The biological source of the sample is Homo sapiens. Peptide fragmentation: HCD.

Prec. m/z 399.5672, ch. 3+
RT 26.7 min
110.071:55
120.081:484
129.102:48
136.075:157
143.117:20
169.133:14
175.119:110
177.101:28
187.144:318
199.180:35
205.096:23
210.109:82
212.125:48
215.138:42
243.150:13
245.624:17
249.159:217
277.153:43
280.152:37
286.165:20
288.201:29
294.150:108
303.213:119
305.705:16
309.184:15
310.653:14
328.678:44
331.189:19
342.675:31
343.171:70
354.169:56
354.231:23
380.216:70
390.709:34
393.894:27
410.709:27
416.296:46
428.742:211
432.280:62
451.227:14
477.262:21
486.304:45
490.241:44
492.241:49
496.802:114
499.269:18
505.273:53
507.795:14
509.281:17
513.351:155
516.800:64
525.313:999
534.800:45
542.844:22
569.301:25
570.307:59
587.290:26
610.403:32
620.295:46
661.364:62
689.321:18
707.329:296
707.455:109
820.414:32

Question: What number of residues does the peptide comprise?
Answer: 10 residues long.

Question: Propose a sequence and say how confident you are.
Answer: FGERPPPKRL
Chance of being right: 99%

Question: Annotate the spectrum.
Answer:
y2	288.201
y3	416.296
y4	513.351
y5	610.403
y5^2	305.705
y6	707.455
y6^2	354.231
y7^2	432.280
y8^2	496.802
y9^2	525.313
b2	205.096
b4	490.241
b4^2	245.624
b5	587.290
b5^2	294.150
b6^2	342.675
y9-NH3^2	516.800
a2	177.101
prec-NH3^3	393.894
internal-GER	343.171
Imm-F	120.081
Further peaks fit a co-eluting peptide: TLYISDSDKR (3+), giving y1 175.119, b2 215.138, y2 303.213, y4 505.273, y5 620.295, y6 707.329, y7 820.414